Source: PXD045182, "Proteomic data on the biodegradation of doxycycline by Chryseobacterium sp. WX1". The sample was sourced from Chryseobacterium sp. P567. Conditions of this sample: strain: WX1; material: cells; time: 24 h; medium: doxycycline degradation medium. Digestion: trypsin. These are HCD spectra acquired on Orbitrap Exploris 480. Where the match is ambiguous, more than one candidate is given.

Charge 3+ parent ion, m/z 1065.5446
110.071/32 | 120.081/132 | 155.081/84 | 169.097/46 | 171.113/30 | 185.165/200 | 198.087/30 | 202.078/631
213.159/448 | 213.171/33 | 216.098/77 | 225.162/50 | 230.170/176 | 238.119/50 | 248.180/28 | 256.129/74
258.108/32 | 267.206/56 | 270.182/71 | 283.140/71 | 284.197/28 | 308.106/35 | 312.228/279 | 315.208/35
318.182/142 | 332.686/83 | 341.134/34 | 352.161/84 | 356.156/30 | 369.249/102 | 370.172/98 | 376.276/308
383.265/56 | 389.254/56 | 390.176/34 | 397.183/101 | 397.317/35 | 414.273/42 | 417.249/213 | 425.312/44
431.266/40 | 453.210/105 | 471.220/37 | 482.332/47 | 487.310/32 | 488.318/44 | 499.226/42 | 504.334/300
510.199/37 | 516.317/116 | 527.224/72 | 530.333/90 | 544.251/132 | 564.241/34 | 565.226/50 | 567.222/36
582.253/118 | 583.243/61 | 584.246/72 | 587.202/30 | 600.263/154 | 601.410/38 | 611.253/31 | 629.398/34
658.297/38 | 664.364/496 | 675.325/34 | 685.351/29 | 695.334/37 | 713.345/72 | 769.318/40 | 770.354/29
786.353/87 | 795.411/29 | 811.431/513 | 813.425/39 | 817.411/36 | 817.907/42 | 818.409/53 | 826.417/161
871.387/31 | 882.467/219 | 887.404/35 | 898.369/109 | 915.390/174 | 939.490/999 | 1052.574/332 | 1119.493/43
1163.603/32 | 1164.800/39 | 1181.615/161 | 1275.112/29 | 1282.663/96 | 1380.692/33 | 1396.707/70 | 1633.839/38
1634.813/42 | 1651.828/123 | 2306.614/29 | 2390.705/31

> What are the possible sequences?
LVIVGFPANNFGGQEPGTNTEIGAFC[Carbamidomethyl]QK[TMT6plex]
Posterior probability: 0.98

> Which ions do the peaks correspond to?
376.276 = y1, 504.334 = y2, 664.364 = y3, 332.686 = y3++, 811.431 = y4, 882.467 = y5, 939.490 = y6, 1052.574 = y7, 1181.615 = y8, 1282.663 = y9, 1396.707 = y10, 1651.828 = y13, 826.417 = y13++, 213.159 = b2, 425.312 = b4, 482.332 = b5, 629.398 = b6, 487.310 = y2-NH3, 1163.603 = y8-H2O, 1634.813 = y13-NH3, 817.411 = y13-H2O++, 817.907 = y13-NH3++, 185.165 = a2, 397.317 = a4, 601.410 = a6, 155.081 = int. PG, 169.097 = int. PA, 171.113 = int. IG, 198.087 = int. TN-H2O, 216.098 = int. TN, 238.119 = int. PGT-H2O, 256.129 = int. PGT, 258.108 = int. QE, 270.182 = int. IVG, 283.140 = int. PAN, 308.106 = int. FC[Carbamidomethyl], 312.228 = int. VIV, 369.249 = int. VIVG, 370.172 = int. PGTN, 390.176 = int. FGGQ, 397.183 = int. PANN, 417.249 = int. IVGF, 471.220 = int. PGTNT, 544.251 = int. PANNF, 600.263 = int. PGTNTE, 120.081 = imm(F), 230.170 = intact tag, 818.409 = y13-NH3++ 13C

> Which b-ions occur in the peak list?
b2, b4, b5 and b6.